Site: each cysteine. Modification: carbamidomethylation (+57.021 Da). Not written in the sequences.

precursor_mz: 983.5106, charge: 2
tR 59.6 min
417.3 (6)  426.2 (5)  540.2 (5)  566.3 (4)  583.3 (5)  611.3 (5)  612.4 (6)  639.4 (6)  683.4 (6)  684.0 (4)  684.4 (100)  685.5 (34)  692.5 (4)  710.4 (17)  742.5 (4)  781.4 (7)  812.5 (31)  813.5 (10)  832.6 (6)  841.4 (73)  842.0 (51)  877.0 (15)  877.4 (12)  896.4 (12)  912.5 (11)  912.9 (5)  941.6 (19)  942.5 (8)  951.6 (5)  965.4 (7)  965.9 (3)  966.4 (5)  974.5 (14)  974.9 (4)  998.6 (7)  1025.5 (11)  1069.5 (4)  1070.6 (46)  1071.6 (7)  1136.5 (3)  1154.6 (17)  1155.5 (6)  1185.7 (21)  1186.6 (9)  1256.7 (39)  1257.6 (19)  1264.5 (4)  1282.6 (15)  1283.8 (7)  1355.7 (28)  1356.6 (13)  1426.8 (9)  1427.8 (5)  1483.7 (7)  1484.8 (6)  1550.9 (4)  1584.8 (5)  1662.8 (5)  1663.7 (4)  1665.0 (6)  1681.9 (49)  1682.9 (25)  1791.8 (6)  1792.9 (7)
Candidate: AAAAPTGAVADEEKPGLLER
Reliability: firm, 99%
Modified residues: none | Formula: C84H140N24O30 | Monoisotopic mass: 1965.0167 Da | Mass error: -5.1 ppm | Share of listed intensity explained: 84% | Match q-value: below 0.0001 | Protein match: Ribosome biogenesis protein NOP53 (AB1Y20_013265, A0AB34IL11) | Residues: 122-141 | Protein's organism: Prymnesium parvum | Measured neutral mass: 1965.007 Da | Residues the ladder does not order: P15-L17
Matched peaks: 684.4 is y6, 841.4 is y16++, 1681.9 is y16, 1070.6 is y9, 1256.7 is y11, 685.5 is y6 isotope, 812.5 is y7, 1355.7 is y12, 1682.9 is y16 isotope, 1185.7 is y10, 941.6 is y8, 1257.6 is y11 isotope, 1154.6 is b13, 710.4 is b9, 1282.6 is b14, 877.0 is y17++, 974.5 is p-H2O++, 1356.6 is y12 isotope, 896.4 is b11, 912.5 is y18++, 1025.5 is b12, 813.5 is y7 isotope, 1186.6 is y10 isotope, 1426.8 is y13, 942.5 is y8 isotope, 1071.6 is y9 isotope, 781.4 is b10, 1283.8 is b14 isotope, 1483.7 is y14, 1792.9 is b19 isotope, 1484.8 is y14 isotope, 1791.8 is b19, 1155.5 is b13 isotope, 1665.0 is y16-NH3, 417.3 is y3, 1662.8 is b18, 1584.8 is y15, 611.3 is b8, 540.2 is b7, 583.3 is a8, 1427.8 is y13 isotope, 742.5 is y14++, 1663.7 is b18 isotope, 692.5 is b9-H2O, 1136.5 is b13-H2O

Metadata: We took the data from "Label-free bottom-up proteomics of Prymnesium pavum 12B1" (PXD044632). The sample under study is from Prymnesium parvum. Sample conditions: strain: 12B1; material: lyophilized cell pellet; extract: tryptic peptides (urea/SDS lysate). Digestion of the proteins employed trypsin. The instrument in this experiment was Orbitrap Fusion; ions were fragmented by CID. Fragment tolerance: 0.5 m/z.